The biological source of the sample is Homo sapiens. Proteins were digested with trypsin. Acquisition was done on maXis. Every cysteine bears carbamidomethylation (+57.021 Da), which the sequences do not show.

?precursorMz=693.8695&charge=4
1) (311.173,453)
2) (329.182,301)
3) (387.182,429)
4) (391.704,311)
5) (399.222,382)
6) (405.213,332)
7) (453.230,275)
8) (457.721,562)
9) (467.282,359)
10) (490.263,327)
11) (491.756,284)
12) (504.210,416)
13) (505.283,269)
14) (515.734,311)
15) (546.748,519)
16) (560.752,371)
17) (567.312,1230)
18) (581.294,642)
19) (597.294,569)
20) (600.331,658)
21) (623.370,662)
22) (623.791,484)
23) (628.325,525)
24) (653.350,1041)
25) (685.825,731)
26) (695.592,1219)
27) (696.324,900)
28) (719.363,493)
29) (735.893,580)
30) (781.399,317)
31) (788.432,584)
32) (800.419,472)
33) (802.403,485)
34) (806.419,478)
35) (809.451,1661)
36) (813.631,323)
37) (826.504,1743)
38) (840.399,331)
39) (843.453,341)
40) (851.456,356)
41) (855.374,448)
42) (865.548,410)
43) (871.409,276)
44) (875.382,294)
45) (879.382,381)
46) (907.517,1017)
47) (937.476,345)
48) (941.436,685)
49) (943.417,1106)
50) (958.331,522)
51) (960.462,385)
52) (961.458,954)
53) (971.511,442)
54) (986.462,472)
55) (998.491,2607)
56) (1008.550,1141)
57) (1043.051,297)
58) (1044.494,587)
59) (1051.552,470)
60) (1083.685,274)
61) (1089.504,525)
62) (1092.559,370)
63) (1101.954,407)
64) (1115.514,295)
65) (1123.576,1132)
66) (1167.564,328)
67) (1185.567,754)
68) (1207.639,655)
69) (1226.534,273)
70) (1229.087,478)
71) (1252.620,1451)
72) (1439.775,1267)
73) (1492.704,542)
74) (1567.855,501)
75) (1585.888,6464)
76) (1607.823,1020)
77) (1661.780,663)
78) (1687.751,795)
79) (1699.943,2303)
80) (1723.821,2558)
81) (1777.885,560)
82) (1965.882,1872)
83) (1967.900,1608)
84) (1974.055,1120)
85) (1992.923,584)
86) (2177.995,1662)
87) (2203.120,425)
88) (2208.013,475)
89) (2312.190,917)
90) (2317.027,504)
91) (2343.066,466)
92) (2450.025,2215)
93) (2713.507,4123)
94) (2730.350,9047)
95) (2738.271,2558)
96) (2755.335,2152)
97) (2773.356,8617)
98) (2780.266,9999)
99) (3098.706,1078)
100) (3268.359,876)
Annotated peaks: b3-18 (311.173), b3 (329.182), b8-18^2 (391.704), y14^3 (567.312), y10^2 (623.370), b7-18 (653.350), b8 (800.419), y7 (826.504), b9-17 (943.417), b9 (960.462), y17-17^2 (1043.051), y17^2 (1051.552), y13-18 (1567.855), y13 (1585.888), y14 (1699.943), y18 (2203.120)
Sequence: AKELGATECINPQDYKKPIQEVLK
Probability: 0.90
Molecular formula: C122H202N32O39S
Calculated monoisotopic mass: 2771.4528 Da
Precursor mass error: -1.4 ppm
Explained intensity: 17%
Backbone bonds with an ion: 9 of 23
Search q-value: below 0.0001
Precursor neutral mass: 2771.449 Da